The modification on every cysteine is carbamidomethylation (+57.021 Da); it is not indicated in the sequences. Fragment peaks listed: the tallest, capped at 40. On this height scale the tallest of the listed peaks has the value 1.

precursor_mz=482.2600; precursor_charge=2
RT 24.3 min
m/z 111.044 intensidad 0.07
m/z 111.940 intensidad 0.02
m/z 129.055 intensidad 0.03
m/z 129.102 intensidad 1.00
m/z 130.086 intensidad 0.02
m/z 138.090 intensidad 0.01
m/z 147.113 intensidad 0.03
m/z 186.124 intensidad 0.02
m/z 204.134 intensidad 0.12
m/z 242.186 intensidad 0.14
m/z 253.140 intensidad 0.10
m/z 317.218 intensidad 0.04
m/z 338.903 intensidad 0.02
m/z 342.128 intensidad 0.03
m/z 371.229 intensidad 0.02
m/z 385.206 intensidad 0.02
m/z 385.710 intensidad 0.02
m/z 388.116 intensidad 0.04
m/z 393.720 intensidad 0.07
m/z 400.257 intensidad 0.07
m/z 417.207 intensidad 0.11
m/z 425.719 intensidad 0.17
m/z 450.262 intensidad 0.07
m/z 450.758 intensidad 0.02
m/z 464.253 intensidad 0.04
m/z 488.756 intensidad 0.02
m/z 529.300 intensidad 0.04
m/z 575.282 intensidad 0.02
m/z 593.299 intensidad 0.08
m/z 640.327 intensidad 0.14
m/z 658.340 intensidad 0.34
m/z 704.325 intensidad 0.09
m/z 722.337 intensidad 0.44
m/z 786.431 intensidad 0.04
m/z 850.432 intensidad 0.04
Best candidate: LKEEM[Oxidation]LGK (99%)
Mods: oxidation on M5
Error: -5.4 ppm
Share of listed intensity explained: 85%
From protein: Tetratricopeptide repeat protein 1 (TTC1, Q99614)
Position in protein: 243-250
Peak assignments: 147.113 (y1) | 204.134 (y2) | 317.218 (y3) | 464.253 (y4) | 593.299 (y5) | 722.337 (y6) | 850.432 (y7) | 425.719 (y7++) | 242.186 (b2) | 371.229 (b3) | 129.102 (y1-H2O) | 130.086 (y1-NH3) | 186.124 (y2-H2O) | 400.257 (y4-CH4SO) | 529.300 (y5-CH4SO) | 575.282 (y5-H2O) | 658.340 (y6-CH4SO) | 704.325 (y6-H2O) | 786.431 (y7-CH4SO) | 393.720 (y7-CH4SO++) | 417.207 (y7-NH3++) | 450.262 (parent-CH4SO++)

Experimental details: The analysed material came from Homo sapiens. Enzymatic digestion was performed using trypsin. The fragments were produced by HCD.